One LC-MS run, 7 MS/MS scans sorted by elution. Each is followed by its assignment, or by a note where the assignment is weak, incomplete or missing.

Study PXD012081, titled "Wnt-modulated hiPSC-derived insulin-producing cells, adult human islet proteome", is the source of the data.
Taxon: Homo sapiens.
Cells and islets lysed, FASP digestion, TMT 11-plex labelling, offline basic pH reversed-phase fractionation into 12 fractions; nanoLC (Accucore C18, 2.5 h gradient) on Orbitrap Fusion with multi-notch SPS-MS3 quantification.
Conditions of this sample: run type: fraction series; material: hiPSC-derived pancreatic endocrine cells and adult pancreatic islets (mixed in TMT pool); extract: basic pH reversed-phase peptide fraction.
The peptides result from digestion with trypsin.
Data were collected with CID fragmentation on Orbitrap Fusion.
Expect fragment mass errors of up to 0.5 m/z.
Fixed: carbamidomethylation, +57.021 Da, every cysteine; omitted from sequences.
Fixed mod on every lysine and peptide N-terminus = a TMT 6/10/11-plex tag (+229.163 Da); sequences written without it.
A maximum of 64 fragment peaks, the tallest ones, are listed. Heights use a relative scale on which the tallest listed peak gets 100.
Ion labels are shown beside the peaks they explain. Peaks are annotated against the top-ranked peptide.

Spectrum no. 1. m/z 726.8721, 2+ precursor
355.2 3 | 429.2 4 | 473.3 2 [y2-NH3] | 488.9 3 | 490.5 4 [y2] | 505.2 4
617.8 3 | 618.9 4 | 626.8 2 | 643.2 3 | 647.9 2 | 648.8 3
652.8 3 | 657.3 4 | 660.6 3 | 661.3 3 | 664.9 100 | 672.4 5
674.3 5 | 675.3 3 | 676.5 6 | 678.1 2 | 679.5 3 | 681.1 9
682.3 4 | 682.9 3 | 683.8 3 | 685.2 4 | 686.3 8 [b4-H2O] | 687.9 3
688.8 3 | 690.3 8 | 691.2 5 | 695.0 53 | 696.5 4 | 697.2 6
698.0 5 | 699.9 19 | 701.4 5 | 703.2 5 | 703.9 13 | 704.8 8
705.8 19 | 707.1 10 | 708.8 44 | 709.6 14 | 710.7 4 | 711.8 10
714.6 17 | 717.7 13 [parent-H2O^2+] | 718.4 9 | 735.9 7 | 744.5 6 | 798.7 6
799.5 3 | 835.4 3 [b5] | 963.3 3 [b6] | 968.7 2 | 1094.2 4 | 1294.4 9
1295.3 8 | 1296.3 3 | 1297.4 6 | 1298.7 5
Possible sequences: {"ECGQMQNK": "25%"}

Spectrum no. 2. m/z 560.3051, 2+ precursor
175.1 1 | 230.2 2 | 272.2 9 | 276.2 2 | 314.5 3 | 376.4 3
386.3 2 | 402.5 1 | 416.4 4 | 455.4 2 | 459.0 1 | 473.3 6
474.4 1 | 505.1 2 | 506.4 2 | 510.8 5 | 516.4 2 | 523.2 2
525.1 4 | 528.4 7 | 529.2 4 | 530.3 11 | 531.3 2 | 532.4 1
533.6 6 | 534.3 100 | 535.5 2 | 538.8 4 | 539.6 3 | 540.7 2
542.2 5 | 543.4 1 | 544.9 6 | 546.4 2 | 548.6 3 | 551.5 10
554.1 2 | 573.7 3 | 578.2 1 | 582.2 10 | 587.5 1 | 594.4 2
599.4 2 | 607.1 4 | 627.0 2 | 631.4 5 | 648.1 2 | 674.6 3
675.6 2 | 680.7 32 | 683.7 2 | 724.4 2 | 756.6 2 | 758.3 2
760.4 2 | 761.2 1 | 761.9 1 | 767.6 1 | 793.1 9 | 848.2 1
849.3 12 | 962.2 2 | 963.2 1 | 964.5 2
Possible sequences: not identified

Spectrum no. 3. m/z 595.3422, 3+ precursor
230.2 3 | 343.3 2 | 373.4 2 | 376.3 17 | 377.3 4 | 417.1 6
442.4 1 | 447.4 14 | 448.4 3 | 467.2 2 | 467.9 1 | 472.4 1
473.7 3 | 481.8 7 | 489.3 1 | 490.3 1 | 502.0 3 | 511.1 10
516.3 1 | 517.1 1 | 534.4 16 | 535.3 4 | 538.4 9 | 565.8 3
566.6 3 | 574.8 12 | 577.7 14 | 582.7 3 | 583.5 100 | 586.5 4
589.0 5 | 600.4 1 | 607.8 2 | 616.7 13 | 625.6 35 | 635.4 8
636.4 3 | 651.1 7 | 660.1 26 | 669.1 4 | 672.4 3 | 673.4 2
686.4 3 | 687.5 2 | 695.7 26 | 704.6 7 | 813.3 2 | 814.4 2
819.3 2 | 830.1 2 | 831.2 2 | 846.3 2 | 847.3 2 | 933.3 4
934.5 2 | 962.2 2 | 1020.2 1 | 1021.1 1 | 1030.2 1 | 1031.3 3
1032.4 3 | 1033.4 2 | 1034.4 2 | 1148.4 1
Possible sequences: unassigned

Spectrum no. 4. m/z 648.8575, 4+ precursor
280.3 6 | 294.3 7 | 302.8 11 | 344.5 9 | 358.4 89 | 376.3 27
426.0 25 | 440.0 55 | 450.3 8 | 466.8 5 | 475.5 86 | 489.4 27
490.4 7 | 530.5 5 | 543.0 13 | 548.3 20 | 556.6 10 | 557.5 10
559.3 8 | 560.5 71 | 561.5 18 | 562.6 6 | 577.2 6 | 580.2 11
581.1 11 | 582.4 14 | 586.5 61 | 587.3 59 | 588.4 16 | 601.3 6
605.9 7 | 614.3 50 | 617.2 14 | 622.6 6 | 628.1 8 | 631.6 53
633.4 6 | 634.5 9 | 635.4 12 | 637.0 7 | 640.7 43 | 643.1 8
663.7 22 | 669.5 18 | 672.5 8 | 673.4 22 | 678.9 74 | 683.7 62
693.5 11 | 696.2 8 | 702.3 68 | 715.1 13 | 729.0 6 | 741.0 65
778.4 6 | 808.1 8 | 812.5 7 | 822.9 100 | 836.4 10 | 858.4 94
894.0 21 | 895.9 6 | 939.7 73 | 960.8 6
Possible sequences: no peptide assigned

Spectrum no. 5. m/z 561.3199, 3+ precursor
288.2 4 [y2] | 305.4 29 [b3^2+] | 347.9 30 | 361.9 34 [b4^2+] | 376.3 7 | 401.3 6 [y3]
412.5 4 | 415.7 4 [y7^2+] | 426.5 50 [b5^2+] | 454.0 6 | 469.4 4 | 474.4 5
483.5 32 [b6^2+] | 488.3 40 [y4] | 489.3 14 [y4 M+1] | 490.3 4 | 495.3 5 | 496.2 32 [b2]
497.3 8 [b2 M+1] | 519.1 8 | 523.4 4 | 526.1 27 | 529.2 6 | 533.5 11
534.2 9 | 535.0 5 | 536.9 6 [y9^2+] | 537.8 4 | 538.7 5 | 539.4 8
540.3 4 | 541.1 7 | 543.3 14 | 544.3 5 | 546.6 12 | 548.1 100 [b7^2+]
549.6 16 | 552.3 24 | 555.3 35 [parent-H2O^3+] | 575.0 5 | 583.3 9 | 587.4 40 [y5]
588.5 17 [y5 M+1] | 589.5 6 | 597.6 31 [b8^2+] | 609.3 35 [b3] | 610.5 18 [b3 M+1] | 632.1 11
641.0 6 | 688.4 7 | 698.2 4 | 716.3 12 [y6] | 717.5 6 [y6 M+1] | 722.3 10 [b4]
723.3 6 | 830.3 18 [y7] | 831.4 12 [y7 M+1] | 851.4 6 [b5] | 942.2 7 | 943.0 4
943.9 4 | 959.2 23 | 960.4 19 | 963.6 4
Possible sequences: {"EHLIENEVSILR with an M+1 precursor": "90%"}
Backbone bonds with an ion: 9 of 11

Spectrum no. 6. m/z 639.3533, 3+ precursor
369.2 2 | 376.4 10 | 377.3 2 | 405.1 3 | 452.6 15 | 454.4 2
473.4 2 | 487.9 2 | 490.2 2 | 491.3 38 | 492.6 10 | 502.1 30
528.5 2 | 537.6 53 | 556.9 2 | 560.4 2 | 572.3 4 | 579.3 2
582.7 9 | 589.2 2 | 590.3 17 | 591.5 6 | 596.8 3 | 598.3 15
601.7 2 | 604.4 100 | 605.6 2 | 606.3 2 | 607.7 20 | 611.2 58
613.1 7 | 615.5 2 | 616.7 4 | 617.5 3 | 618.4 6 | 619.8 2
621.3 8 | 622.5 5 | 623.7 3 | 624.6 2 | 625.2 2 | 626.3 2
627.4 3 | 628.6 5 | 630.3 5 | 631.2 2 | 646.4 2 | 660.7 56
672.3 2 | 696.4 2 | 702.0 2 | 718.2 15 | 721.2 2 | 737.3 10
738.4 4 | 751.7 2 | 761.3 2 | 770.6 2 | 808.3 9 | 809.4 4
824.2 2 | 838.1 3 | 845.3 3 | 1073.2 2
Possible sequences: no reliable match

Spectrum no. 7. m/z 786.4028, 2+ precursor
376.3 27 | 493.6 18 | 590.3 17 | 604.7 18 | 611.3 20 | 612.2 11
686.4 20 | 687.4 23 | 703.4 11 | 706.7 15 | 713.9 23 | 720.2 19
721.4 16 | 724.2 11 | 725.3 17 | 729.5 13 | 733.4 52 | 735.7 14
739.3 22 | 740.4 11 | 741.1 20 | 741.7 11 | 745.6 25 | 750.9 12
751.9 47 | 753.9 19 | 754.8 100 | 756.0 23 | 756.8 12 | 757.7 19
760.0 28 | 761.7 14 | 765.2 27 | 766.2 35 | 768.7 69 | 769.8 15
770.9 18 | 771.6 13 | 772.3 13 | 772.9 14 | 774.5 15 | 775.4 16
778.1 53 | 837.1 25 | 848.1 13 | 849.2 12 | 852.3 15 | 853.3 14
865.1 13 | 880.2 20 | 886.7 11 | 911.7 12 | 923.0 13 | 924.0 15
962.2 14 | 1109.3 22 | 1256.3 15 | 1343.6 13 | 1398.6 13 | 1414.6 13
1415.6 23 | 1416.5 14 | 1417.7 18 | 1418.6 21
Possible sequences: not identified